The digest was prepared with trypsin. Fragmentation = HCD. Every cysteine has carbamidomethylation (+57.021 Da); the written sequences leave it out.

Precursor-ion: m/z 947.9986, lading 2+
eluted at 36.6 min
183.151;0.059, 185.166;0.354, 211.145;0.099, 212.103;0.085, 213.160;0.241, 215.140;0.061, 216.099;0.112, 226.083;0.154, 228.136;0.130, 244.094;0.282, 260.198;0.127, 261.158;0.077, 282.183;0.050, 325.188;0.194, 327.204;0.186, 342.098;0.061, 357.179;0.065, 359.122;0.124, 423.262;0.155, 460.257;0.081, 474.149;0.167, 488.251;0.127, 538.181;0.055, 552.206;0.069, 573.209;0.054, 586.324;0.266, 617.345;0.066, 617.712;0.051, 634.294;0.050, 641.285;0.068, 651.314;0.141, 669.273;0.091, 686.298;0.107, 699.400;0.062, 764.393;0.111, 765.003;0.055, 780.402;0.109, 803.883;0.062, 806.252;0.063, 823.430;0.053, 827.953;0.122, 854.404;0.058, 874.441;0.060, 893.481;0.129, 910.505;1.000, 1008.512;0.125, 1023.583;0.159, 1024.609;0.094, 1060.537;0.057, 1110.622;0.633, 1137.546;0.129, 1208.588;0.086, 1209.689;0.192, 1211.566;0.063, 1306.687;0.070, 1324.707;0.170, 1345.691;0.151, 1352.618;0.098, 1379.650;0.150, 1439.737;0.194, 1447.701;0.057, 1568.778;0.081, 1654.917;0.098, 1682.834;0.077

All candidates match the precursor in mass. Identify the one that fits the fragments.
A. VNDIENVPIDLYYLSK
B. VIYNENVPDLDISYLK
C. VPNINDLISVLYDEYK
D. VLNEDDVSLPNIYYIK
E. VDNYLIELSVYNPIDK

D, sequence VLNEDDVSLPNIYYIK. The b and y ion matches total 1 for A, 4 for B, 0 for C, 15 for D and 1 for E.

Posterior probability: 99%
Fragment annotation: internal LP-28 at 183.151 | a2 at 185.166 | internal LP at 211.145 | internal PN at 212.103 | b2 at 213.160 | internal NE-28 at 216.099 | internal NE-18 at 226.083 | internal LN at 228.136 | internal NE at 244.094 | y2 at 260.198 | internal LPN at 325.188 | b3 at 327.204 | internal LNE at 357.179 | internal NED at 359.122 | y3 at 423.262 | internal NEDD at 474.149 | internal PNIY at 488.251 | y4 at 586.324 | internal PNIYY at 651.314 | b6-17 at 669.273 | b6 at 686.298 | y5 at 699.400 | b8-18 at 854.404 | y7-17 at 893.481 | y7 at 910.505 | y8 at 1023.583 | y9 at 1110.622 | y10 at 1209.689 | y11-18 at 1306.687 | y11 at 1324.707 | y12 at 1439.737 | y13 at 1568.778 | y14 at 1682.834
Another precursor seems to contribute: KVDTSGTLEEYELGNAEDIYNNLTR, charge 3, m/z 948.79; its peaks: y6 at 780.402 | y8 at 1008.512 | y10 at 1208.588 | b12 at 1352.618 | y12 at 1379.650